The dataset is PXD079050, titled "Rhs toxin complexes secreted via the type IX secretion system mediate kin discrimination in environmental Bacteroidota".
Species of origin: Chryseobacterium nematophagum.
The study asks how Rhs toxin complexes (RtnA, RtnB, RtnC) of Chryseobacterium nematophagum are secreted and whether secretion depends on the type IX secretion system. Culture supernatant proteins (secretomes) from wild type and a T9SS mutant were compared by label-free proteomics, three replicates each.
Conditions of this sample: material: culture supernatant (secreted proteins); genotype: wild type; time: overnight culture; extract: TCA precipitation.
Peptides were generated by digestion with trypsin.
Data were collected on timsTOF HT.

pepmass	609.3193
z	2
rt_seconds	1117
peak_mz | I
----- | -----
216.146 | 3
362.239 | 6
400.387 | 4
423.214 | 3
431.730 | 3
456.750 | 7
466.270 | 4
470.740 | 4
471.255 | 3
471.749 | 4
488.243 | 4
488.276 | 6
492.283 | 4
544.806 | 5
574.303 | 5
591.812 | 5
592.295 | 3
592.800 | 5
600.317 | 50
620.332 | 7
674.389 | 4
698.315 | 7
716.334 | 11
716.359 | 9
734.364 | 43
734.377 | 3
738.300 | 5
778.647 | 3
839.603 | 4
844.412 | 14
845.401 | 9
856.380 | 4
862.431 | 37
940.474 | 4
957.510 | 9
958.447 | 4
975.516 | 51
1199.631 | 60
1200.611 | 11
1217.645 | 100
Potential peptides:
1. ELLQNEESKK - 99%
Chemical formula: C51H88N14O20
Theoretical neutral mass: 1216.6299 Da
Error: -4.8 ppm
Stretches of unproven order: S8-K10
Labelled peaks:
362.239 y3+
423.214 y7-NH3++
466.270 b4-H2O+
544.806 y9++
600.317 parent-H2O++
620.332 y5+
716.359 y6-H2O+
734.364 y6+
844.412 y7-H2O+
845.401 y7-NH3+
862.431 y7+
957.510 y8-H2O+
975.516 y8+
1217.645 parent+